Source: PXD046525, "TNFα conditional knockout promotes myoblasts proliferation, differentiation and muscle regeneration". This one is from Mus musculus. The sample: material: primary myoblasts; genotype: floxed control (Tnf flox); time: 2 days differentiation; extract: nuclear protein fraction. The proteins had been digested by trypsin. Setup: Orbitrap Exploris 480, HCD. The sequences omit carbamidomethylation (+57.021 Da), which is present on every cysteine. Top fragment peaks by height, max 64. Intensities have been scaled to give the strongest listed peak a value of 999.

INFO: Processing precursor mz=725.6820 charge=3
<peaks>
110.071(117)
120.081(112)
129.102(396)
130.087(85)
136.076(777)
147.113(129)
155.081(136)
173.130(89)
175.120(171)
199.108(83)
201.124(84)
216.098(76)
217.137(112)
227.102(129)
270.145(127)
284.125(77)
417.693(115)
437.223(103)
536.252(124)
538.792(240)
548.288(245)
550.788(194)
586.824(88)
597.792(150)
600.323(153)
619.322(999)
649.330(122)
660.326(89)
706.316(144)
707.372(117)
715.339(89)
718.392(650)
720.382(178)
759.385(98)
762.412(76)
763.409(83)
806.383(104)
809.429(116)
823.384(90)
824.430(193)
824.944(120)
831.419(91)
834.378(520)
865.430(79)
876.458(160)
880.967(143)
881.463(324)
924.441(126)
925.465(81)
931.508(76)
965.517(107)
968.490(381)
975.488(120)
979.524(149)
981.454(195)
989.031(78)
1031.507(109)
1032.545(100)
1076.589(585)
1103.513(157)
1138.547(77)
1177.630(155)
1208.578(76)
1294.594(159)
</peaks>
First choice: VKDSTEYTGPESYVAEMIR (very strong, 99%)
Chemical formula: C94H147N23O34S
Calculated mass: 2174.0201 Da
Explained intensity: 39%
Cleavages seen: 10 of 18
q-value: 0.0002
Observed mass: 2174.024 Da
Order not fixed by the main ion series: V1-E6, P10-E11, E16-I18
Labelled peaks: 175.120 [y1+], 548.288 [y4+], 619.322 [y5+], 718.392 [y6+], 881.463 [y7+], 968.490 [y8+], 597.792 [y10++], 660.326 [b6+], 823.384 [b7+], 924.441 [b8+], 981.454 [b9+], 1294.594 [b12+], 284.125 [internal-GPE], 136.076 [imm. Y]